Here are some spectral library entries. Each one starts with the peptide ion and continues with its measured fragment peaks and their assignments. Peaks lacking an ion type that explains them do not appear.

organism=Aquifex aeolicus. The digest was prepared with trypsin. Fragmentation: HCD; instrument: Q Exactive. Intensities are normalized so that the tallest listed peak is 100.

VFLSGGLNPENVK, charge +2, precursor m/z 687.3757
173.1286	10	LS-CO internal
199.1080	13	PE-CO internal
201.1234	13	LS internal
219.1493	93	a2
227.1021	32	PE internal
233.1650	13	FL-CO internal
247.1457	97	b2
261.1582	6	FL internal
315.1665	6	LSGG internal
360.2279	18	b3
569.2914	8	y5-NH3
586.3211	58	y5
700.3630	28	y6
813.4435	7	y7
870.4678	14	y8
927.4897	60	y9
1014.5200	100	b10
1127.6062	61	y11
Certainty: 98%

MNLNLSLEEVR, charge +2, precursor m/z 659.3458
175.1190	15	y1
200.1396	14	NL-CO internal
228.1342	21	NL internal
229.0628	8	b2-NH3
246.0905	71	b2
274.1877	18	y2
359.1731	17	b3
403.2293	9	y3
456.1947	9	b4-NH3
473.2167	8	b4
532.2715	15	y4
645.3584	30	y5
732.3878	100	y6
845.4724	52	y7
942.4885	15	y8-NH3
959.5172	80	y8
1055.5708	10	y9-NH3
1072.5972	58	y9
1186.6355	13	y10
Certainty: 99%

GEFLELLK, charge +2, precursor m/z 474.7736
159.0765	98	a2
187.0714	64	b2
215.1387	7	LE-CO internal
233.1647	33	FL-CO internal
242.1862	6	y2-H2O
243.1337	29	LE internal
260.1967	30	y2
261.1590	28	FL internal
334.1385	9	b3
356.2184	27	LEL internal
372.1888	4	EFL-H2O internal
373.2808	30	y3
381.7418	9	y6^2+
390.2025	42	EFL internal
484.3120	10	y4-H2O
502.3228	50	y4
503.2883	17	FLEL internal
615.4073	60	y5
762.4752	100	y6
Certainty: 99%

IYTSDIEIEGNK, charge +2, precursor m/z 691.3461
237.1233	5	YT-CO internal
249.1593	100	a2
261.1555	6	y2
265.1187	5	YT internal
277.1539	35	b2
304.1132	6	TSD internal
318.1765	17	y3
360.1905	3	b3-H2O
378.2019	6	b3
417.1982	3	TSDI internal
429.2062	6	y4-H2O
447.2191	26	y4
560.3024	21	y5
625.7958	11	y11-H2O^2+
671.3351	4	y6-H2O
682.3412	9	p-H2O^2+
689.3456	16	y6
802.4279	15	y7
917.4585	17	y8
1004.4861	39	y9
1087.5240	5	y10-H2O
1105.5344	90	y10
1250.5867	4	y11-H2O
1251.5936	4	y11-H2O isotope
1268.6058	22	y11
Certainty: 99%

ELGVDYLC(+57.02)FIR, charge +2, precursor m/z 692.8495
171.1121	8	LG internal
175.1189	24	y1
215.1389	68	a2
225.1232	25	b2-H2O
243.1343	15	b2
272.1251	14	GVD internal
288.2031	8	y2
300.1537	16	b3
381.2116	10	b4-H2O
435.2720	10	y3
496.2409	10	b5-H2O
595.3009	36	y4
708.3862	33	y5
871.4486	51	y6
986.4734	100	y7
1085.5391	11	y8
1142.5631	68	y9
Certainty: 99%